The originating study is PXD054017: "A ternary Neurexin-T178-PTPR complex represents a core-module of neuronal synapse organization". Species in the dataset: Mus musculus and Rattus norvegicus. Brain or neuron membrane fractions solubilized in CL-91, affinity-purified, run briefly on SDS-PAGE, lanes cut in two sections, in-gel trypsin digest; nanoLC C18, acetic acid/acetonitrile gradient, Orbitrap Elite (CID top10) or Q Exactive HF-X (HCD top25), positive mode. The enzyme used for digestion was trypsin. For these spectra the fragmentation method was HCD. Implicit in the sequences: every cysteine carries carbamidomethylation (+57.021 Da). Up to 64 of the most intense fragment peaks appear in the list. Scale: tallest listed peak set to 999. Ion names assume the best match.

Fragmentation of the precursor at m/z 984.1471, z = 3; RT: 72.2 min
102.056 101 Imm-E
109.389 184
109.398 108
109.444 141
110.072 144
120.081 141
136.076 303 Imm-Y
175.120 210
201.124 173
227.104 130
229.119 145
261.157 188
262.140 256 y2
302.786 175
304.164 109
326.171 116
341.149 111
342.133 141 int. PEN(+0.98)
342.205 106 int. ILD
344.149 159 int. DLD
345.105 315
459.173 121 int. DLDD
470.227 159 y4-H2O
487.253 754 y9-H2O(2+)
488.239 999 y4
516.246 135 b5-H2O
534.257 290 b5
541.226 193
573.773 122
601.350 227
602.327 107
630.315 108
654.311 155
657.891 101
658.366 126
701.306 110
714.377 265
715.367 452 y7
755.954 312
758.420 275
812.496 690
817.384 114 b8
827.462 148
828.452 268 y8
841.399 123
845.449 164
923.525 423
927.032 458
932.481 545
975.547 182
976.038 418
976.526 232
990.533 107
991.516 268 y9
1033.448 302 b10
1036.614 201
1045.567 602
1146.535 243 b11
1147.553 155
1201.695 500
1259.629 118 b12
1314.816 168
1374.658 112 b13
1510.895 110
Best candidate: TPYTAPGESEILDLDDELYLGGLPEN(+0.98)K
Confidence: 55%
Competing matches: something unlisted - 45%